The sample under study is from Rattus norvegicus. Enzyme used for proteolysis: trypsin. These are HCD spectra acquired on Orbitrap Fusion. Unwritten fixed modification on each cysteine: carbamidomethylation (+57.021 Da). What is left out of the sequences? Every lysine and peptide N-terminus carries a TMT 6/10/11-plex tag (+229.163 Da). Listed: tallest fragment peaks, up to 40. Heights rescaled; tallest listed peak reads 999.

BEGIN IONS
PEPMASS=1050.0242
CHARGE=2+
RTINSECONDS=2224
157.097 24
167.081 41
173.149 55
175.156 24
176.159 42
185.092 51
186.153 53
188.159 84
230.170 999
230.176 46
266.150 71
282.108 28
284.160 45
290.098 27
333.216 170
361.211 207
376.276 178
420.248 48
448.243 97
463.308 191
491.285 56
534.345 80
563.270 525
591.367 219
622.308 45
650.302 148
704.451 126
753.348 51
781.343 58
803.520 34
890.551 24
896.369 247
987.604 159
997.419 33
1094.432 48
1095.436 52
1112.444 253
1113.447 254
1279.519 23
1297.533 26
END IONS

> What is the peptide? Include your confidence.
{"MSDSMDTDPSVLGASK": 0.99}

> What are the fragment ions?
157.097 → int. PS-CO
167.081 → int. PS-H2O
185.092 → int. PS
230.170 → tag ion
266.150 → int. PSV-H2O
284.160 → int. PSV
290.098 → int. SDS
333.216 → a_1+
361.211 → b_1+
376.276 → y_1+
420.248 → a_2+
448.243 → b_2+
463.308 → y_2+
534.345 → y_3+
563.270 → b_3+
591.367 → y_4+
622.308 → a_4+
650.302 → b_4+
704.451 → y_5+
753.348 → a_5+
781.343 → b_5+
803.520 → y_6+
890.551 → y_7+
896.369 → b_6+
987.604 → y_8+
997.419 → b_7+
1094.432 → b_8-H2O+
1095.436 → b_8-H2O+ isotope
1112.444 → b_8+
1113.447 → b_8+ isotope

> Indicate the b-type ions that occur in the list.
b1, b2, b3, b4, b5, b6, b7 and b8.

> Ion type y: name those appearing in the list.
y1, y2, y3, y4, y5, y6, y7 and y8.

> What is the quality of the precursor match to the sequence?
A theoretical m/z of 1050.0237 puts the error at +0.5 ppm.